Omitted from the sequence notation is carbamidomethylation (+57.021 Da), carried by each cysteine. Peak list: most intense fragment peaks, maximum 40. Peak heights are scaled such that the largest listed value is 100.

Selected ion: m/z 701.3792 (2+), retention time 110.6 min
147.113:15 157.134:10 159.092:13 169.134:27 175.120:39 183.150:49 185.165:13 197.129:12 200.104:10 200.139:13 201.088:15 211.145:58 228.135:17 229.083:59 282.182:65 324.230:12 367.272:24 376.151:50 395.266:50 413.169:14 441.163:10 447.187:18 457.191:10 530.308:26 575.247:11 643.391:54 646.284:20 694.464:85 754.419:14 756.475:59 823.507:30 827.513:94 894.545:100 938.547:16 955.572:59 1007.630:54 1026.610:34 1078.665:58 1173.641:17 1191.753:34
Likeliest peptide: [Acetyl]-ADFAQAIINAGLR, probability 85%
Modifications: acetylation on the N-terminus; Cleavages seen: 8 of 12; Measured neutral mass: 1400.744 Da
Matched peaks:
175.120: y(1)
530.308: y(5)
643.391: y(6)
756.475: y(7)
827.513: y(8)
955.572: y(9)
1026.610: y(10)
229.083: b(2)
376.151: b(3)
447.187: b(4)
575.247: b(5)
646.284: b(6)
938.547: y(9)-NH3
201.088: a(2)
200.104: int(AQ)
200.139: int(IN-CO)
228.135: int(IN)

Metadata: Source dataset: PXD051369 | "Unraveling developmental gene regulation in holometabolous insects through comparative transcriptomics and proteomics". Sample organism: Bombyx mori. Experimental condition: material: whole animal; time: pupa, day 3 post-pupation; stage: pupa. Digest: trypsin. Instrument used: Orbitrap Exploris 480. Fragmentation used: HCD.